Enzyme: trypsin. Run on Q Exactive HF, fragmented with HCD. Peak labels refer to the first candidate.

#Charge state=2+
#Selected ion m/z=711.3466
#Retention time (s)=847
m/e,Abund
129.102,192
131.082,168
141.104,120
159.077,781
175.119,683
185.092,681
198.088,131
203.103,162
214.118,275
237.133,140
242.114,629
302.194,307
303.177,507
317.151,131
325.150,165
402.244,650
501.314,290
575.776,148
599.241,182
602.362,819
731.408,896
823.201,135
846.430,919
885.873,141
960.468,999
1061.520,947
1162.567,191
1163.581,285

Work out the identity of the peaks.
175.119 = y1 +R | 303.177 = y2 +Q | 402.244 = y3 +V | 501.314 = y4 +V | 602.362 = y5 +T | 731.408 = y6 +E | 846.430 = y7 +D | 960.468 = y8 +N | 1061.520 = y9 +T | 1162.567 = y10 +T | 159.077 = b2 +TG | 242.114 = b3-H2O | 131.082 = a2 | 185.092 = int TT-H2O | 203.103 = int TT

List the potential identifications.
TGTTTNDETVVQR
Confidence: 0.99